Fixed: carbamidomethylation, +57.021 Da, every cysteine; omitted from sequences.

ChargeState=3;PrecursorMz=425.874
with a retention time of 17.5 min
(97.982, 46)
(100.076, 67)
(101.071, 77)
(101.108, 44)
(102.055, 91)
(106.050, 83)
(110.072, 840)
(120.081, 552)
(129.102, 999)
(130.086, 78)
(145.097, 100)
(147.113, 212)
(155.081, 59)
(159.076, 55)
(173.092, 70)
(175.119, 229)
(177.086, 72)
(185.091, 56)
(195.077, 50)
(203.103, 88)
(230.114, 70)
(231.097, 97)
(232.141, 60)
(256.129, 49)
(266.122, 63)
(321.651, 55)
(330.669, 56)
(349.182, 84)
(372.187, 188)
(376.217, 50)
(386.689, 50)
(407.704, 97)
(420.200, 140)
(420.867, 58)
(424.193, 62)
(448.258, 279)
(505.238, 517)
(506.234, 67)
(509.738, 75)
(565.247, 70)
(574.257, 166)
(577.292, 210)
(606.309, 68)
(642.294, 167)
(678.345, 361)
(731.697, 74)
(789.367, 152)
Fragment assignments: [(101.07, "Q immonium"), (101.11, "a1"), (102.06, "E immonium"), (110.07, "H immonium"), (120.08, "F immonium"), (175.12, "y1"), (203.10, "internal ET-CO"), (230.11, "internal TQ"), (231.10, "internal ET"), (232.14, "y2"), (321.65, "y6++"), (420.20, "precursor-NH3+++"), (505.24, "y5"), (509.74, "y9++"), (565.25, "y10-H2O++"), (574.26, "y10++"), (642.29, "y6"), (789.37, "y7")]
Suggested sequence: KETQFHGSEGR (0.99)
Modified residues: none
Chemical formula: C53H82N18O19
Organism: Homo sapiens
Precursor neutral mass: 1274.600 Da
Order not shown by the fragments: T3-Q4, G7-E9

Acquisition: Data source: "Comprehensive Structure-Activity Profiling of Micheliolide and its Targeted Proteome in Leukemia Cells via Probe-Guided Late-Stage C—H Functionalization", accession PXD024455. The sample comes from Homo sapiens. Digestion: trypsin. Data were collected with HCD fragmentation on Q Exactive Plus.